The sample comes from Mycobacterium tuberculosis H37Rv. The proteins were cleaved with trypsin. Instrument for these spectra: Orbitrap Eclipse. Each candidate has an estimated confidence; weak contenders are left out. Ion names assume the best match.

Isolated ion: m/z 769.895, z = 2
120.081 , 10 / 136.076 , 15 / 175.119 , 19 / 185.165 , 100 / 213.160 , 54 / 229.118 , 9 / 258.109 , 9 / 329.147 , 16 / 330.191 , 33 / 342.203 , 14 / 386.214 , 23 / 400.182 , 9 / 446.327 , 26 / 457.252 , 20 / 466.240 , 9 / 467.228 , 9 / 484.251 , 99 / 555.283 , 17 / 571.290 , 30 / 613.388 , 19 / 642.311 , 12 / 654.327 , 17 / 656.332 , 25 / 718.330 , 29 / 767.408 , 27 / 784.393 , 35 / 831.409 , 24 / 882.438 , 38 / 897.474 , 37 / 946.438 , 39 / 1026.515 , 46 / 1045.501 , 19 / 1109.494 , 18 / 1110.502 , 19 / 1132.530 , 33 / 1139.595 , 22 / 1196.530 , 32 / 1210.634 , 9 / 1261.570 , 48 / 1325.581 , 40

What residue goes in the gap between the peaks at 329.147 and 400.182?
Subtraction gives 71.035, which matches the residue mass of alanine (A) (71.037).

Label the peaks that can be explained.
- 175.119: y1 +R
- 484.251: y4 +PPD
- 555.283: y5 +A
- 656.332: y6 +T
- 784.393: y7 +Q
- 897.474: y8 +I
- 1026.515: y9 +E
- 1139.595: y10 +L
- 1210.634: y11 +A
- 329.147: b4
- 400.182: b5 +A
- 642.311: b7 +LE
- 466.240: y4-H2O
- 467.228: y4-NH3
- 654.327: y12-H2O 2+
- 258.109: int(AAD)

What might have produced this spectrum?
AAADALEIQTAPPDR
Posterior probability: 99%
Probable second peptide in the scan: IVESYDLM[Oxidation]NAGGPR (2+, m/z 769.37): b2 213.160, b3 342.203, y4 386.214, y5 457.252, y6 571.290, y7 718.330, y8 831.409, y9 946.438, y10 1109.494, y11 1196.530, y12 1325.581